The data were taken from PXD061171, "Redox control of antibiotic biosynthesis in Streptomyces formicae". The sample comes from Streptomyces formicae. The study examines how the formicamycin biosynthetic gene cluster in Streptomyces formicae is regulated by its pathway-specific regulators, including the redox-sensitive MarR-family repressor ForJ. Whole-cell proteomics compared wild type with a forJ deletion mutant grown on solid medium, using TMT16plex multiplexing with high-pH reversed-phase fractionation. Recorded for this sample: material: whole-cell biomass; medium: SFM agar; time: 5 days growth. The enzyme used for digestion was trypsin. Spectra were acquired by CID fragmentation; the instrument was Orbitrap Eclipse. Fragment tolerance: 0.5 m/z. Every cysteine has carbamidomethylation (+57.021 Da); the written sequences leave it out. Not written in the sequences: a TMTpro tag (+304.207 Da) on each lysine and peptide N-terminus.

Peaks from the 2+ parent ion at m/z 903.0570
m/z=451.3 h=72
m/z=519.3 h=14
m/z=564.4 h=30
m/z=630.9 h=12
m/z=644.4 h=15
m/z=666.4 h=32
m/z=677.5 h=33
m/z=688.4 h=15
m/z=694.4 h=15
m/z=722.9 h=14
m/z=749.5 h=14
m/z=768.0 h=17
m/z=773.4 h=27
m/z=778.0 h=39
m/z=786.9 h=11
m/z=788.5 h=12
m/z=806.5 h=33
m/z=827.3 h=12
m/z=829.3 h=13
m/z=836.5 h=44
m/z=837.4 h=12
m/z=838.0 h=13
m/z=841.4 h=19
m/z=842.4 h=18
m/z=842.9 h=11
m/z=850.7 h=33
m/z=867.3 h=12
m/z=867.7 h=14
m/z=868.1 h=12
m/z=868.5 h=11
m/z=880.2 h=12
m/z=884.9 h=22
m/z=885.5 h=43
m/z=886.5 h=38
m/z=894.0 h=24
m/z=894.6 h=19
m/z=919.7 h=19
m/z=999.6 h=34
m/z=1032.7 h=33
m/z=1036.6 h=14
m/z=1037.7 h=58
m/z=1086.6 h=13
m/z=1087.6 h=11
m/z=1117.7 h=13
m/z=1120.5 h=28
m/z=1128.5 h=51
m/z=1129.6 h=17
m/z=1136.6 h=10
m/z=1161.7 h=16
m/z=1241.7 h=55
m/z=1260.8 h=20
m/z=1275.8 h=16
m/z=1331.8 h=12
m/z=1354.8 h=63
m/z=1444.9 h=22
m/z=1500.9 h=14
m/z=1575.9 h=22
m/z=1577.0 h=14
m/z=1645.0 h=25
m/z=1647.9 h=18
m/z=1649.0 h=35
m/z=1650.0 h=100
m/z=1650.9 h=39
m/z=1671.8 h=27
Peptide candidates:
1) PQNELLELLK (very strong, 99%)
Modifications: only the fixed ones; Elemental formula: C70[13C]14H143N15[15N]4O23; Precursor mass error: +2.2 ppm; Intensity explained: 35%; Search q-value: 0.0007; Source protein: Radical SAM domain protein (KY5_6968c, A0A291QKE9); Precursor neutral mass: 1804.099 Da
Marked peaks:
m/z=451.3 h=72 ann=y(1)
m/z=519.3 h=14 ann=unassigned
m/z=564.4 h=30 ann=y(2)
m/z=630.9 h=12 ann=unassigned
m/z=644.4 h=15 ann=b(3)
m/z=666.4 h=32 ann=unassigned
m/z=677.5 h=33 ann=y(3)
m/z=688.4 h=15 ann=unassigned
m/z=694.4 h=15 ann=unassigned
m/z=722.9 h=14 ann=unassigned
m/z=749.5 h=14 ann=unassigned
m/z=768.0 h=17 ann=unassigned
m/z=773.4 h=27 ann=b(4)
m/z=778.0 h=39 ann=unassigned
m/z=786.9 h=11 ann=unassigned
m/z=788.5 h=12 ann=y(4)-H2O
m/z=806.5 h=33 ann=y(4)
m/z=827.3 h=12 ann=unassigned
m/z=829.3 h=13 ann=unassigned
m/z=836.5 h=44 ann=unassigned
m/z=837.4 h=12 ann=unassigned
m/z=838.0 h=13 ann=unassigned
m/z=841.4 h=19 ann=unassigned
m/z=842.4 h=18 ann=unassigned
m/z=842.9 h=11 ann=unassigned
m/z=850.7 h=33 ann=unassigned
m/z=867.3 h=12 ann=unassigned
m/z=867.7 h=14 ann=unassigned
m/z=868.1 h=12 ann=unassigned
m/z=868.5 h=11 ann=unassigned
m/z=880.2 h=12 ann=unassigned
m/z=884.9 h=22 ann=unassigned
m/z=885.5 h=43 ann=unassigned
m/z=886.5 h=38 ann=unassigned
m/z=894.0 h=24 ann=p-H2O++
m/z=894.6 h=19 ann=unassigned
m/z=919.7 h=19 ann=y(5)
m/z=999.6 h=34 ann=b(6)
m/z=1032.7 h=33 ann=y(6)
m/z=1036.6 h=14 ann=unassigned
m/z=1037.7 h=58 ann=unassigned
m/z=1086.6 h=13 ann=unassigned
m/z=1087.6 h=11 ann=unassigned
m/z=1117.7 h=13 ann=unassigned
m/z=1120.5 h=28 ann=unassigned
m/z=1128.5 h=51 ann=b(7)
m/z=1129.6 h=17 ann=b(7) isotope
m/z=1136.6 h=10 ann=unassigned
m/z=1161.7 h=16 ann=y(7)
m/z=1241.7 h=55 ann=b(8)
m/z=1260.8 h=20 ann=unassigned
m/z=1275.8 h=16 ann=y(8)
m/z=1331.8 h=12 ann=unassigned
m/z=1354.8 h=63 ann=b(9)
m/z=1444.9 h=22 ann=unassigned
m/z=1500.9 h=14 ann=unassigned
m/z=1575.9 h=22 ann=unassigned
m/z=1577.0 h=14 ann=unassigned
m/z=1645.0 h=25 ann=unassigned
m/z=1647.9 h=18 ann=unassigned
m/z=1649.0 h=35 ann=unassigned
m/z=1650.0 h=100 ann=unassigned
m/z=1650.9 h=39 ann=unassigned
m/z=1671.8 h=27 ann=unassigned